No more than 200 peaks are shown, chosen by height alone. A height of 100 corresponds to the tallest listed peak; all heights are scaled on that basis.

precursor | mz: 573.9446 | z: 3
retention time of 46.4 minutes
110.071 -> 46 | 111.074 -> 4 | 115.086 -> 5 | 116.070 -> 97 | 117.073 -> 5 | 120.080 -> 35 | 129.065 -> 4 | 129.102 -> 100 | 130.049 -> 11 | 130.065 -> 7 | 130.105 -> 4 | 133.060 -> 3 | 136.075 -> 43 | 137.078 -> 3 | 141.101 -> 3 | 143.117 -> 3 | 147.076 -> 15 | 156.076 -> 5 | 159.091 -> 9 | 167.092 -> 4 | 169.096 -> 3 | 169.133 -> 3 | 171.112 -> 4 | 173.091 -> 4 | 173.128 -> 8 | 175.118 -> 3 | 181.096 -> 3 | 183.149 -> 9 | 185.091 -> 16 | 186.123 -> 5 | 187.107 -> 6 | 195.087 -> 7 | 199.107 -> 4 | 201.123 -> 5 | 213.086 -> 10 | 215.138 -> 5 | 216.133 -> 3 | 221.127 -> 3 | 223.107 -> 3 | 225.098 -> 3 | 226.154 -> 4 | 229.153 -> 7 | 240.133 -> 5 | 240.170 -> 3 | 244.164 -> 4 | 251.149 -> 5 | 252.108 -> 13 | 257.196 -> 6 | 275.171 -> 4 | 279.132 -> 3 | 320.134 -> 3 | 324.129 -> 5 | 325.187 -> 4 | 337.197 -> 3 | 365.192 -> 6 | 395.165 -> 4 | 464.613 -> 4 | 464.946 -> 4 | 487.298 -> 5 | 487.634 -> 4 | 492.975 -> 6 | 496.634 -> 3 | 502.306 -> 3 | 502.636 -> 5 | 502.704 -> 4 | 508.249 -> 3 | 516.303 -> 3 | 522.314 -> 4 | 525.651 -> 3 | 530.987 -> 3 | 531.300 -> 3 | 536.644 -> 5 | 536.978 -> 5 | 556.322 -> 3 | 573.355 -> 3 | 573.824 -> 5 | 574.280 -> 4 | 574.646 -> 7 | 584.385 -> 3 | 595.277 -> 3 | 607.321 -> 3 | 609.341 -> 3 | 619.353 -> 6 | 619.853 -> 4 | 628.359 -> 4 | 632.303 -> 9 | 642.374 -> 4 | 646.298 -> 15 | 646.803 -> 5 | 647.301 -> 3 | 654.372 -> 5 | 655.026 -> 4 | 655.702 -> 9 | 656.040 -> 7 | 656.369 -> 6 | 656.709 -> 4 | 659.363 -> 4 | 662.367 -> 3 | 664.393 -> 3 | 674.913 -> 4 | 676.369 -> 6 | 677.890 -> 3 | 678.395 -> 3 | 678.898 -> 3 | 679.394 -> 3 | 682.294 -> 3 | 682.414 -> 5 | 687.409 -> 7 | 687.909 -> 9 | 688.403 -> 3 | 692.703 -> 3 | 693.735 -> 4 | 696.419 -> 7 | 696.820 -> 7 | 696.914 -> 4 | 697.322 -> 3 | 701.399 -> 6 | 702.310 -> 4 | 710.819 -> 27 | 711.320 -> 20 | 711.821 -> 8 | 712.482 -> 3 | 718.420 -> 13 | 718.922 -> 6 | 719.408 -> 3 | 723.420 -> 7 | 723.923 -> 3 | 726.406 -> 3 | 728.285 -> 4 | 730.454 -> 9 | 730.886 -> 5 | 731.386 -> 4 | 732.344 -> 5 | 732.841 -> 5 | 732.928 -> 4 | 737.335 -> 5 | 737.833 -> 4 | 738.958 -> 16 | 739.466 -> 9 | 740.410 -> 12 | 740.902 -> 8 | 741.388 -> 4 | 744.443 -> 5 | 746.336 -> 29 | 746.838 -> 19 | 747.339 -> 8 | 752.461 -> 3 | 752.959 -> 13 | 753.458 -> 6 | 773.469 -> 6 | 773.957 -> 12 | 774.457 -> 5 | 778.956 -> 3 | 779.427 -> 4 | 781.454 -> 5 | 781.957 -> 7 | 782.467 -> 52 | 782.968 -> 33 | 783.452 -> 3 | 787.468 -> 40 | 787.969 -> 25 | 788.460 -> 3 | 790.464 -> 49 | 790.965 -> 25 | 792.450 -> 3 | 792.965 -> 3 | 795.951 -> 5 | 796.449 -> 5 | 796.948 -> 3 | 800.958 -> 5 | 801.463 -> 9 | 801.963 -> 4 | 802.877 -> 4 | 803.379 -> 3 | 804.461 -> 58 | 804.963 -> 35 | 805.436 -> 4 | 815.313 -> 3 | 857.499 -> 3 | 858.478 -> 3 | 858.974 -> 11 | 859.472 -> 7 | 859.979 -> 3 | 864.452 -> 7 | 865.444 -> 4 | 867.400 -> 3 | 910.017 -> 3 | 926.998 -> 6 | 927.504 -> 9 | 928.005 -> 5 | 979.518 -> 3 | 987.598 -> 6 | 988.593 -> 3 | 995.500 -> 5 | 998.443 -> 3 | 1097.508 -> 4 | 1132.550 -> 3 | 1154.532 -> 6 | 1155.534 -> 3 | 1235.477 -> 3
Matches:
* KKGDTFSCMVGHEALP [probable, 90%]
Chemical formula: C74H118N20O23S2
Mass error: -0.0 ppm
From protein: Immunoglobulin heavy constant alpha 1 (IGHA1, P01876)
Location: 306-321
Observed mass: 1718.812 Da
Assignments:
110.071: imm H
111.074: imm H iso1
116.070: y1
117.073: y1 iso1
120.080: imm F
129.102: b2^2
229.153: y2
240.170: b2-NH3
257.196: b2
324.129: GHE internal
395.165: GHEA internal
646.298: b12^2
646.803: b12^2 iso1
647.301: b12^2 iso2
702.310: b13-NH3^2
710.819: b13^2
711.320: b13^2 iso1
711.821: b13^2 iso2
737.335: b14-H2O^2
737.833: b14-H2O^2 iso1
746.336: b14^2
746.838: b14^2 iso1
747.339: b14^2 iso2
802.877: b15^2
803.379: b15^2 iso1
867.400: b8
998.443: b9
1097.508: b10
1154.532: b11
1155.534: b11 iso1

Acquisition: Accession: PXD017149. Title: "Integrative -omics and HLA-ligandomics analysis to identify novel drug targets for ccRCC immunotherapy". Sample from Homo sapiens. Conditions of this sample: material: tumor tissue; clinical group: clear cell renal cell carcinoma; extract: HLA class II peptides (Tü39 and L243 immunoprecipitation). There was no protease digestion in this experiment. Mass spectrometer: LTQ Orbitrap. Fragmentation method: HCD.